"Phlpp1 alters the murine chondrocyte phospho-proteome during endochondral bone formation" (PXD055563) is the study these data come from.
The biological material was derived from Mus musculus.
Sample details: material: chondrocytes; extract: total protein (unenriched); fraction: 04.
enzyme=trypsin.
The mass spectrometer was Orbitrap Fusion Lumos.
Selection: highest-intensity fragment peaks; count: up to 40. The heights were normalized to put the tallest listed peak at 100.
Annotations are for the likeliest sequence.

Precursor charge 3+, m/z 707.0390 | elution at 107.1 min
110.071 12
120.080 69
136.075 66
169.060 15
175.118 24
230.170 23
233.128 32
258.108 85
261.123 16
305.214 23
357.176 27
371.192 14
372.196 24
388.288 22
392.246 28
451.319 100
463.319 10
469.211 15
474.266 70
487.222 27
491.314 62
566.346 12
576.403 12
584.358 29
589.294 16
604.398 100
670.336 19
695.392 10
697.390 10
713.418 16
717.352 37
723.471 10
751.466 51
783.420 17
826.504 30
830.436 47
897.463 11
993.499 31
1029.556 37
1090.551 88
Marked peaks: 175.118 -> y1 +R, 474.266 -> y4 +GIE, 589.294 -> y5 +D, 717.352 -> y6 +Q, 830.436 -> y7 +L, 993.499 -> y8 +Y, 1090.551 -> y9 +P, 392.246 -> b1 +[TMTpro]-S, 491.314 -> b2 +V, 604.398 -> b3 +I, 751.466 -> b4 +F, 1029.556 -> b6 +YD, 463.319 -> a2, 576.403 -> a3, 723.471 -> a4, 233.128 -> PY-CO internal, 261.123 -> PY internal, 357.176 -> LQD internal, 120.080 -> imm(F), 136.075 -> imm(Y), 305.214 -> cleaved tag
Best candidate: [TMTpro]-SVIFYDPYLQDGIER (confidence 99%)
Modifications: a TMTpro tag on the N-terminus
Molecular formula: C92[13C]7H148N20[15N]2O29
Theoretical neutral mass: 2118.0958 Da
Error: -0.3 ppm
Intensity explained: 64%
Taxon: Mus musculus
Precursor neutral mass: 2118.095 Da